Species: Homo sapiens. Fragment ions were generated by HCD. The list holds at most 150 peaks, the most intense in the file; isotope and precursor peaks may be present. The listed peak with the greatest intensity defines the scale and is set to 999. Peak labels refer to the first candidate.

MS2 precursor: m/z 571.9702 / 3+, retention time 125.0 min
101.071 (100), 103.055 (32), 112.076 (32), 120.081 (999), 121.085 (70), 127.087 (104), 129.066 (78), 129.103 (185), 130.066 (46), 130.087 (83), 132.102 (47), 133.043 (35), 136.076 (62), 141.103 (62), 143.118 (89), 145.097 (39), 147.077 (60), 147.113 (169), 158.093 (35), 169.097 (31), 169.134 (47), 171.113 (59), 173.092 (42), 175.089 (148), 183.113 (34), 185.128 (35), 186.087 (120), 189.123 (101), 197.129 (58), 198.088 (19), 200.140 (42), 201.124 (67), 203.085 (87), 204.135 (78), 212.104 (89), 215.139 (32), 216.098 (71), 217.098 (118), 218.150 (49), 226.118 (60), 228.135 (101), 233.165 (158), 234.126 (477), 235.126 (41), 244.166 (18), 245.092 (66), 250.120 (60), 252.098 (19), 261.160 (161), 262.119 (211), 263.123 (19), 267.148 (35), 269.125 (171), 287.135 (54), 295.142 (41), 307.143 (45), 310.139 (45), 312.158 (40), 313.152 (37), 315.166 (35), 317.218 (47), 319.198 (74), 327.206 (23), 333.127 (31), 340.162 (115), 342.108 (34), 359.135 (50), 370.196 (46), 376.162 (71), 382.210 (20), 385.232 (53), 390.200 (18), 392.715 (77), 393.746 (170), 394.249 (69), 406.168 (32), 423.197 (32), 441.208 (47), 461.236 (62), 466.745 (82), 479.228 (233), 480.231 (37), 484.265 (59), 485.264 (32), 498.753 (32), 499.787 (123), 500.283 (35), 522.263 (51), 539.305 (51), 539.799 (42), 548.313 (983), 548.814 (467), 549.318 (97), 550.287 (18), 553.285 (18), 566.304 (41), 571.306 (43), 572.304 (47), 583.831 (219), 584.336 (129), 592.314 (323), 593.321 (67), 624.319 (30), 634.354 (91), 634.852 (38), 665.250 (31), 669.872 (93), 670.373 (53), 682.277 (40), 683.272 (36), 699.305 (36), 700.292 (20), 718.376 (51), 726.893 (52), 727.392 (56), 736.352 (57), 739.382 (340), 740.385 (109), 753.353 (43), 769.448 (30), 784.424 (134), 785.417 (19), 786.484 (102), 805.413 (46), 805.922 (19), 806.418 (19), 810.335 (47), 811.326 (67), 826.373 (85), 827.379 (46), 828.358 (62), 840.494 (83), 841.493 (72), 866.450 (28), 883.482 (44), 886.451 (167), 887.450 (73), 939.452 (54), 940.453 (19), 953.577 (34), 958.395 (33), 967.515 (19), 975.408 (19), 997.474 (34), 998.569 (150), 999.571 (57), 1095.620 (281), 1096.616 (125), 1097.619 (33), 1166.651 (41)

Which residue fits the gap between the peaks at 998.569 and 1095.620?
Observed difference: 97.051. Matching residue: proline (P). Residue mass: 97.053.

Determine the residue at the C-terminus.
Lysine, i.e. K.

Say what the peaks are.
120.081: immonium F; 121.085: immonium F isotope; 129.103: y1-18; 130.087: y1-17; 141.103: AP-28 internal; 143.118: LG-28 internal; 145.097: AT-28 internal; 147.113: y1; 158.093: NA-28 internal; 169.097: AP internal; 171.113: LG internal; 173.092: AT internal; 186.087: NA internal; 204.135: y2; 234.126: a2; 245.092: b2-17; 262.119: b2; 263.123: b2 isotope; 269.125: NAT-18 internal; 287.135: NAT internal; 310.139: PPD internal; 317.218: y3; 359.135: b3-17; 376.162: b3; 385.232: y7-17^2; 393.746: y7^2; 394.249: y7^2 isotope; 499.787: y9^2; 539.305: y10-18^2; 539.799: y10-17^2; 548.313: y10^2; 548.814: y10^2 isotope; 549.318: y10^2 2nd isotope; 583.831: y11^2; 584.336: y11^2 isotope; 634.354: y12^2; 634.852: y12^2 isotope; 669.872: y13^2; 670.373: y13^2 isotope; 699.305: b7-17; 718.376: y14-17^2; 726.893: y14^2; 727.392: y14^2 isotope; 786.484: y7; 998.569: y9; 999.571: y9 isotope; 1095.620: y10; 1096.616: y10 isotope; 1097.619: y10 2nd isotope; 1166.651: y11

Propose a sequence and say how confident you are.
NFNATAPPDLRAELGK [99%]

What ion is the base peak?
m/z 120.081 = immonium F; the immonium ion of phenylalanine.

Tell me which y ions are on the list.
y1, y2, y3, y7, y9, y10, y11, y12, y13 and y14.

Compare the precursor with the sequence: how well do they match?
The theoretical value, m/z 571.9688, yields a relative error of +2.4 ppm.

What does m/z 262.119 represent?
m/z 262.119 is labelled b2, which refers to the first 2 residues (NF), charge 1+.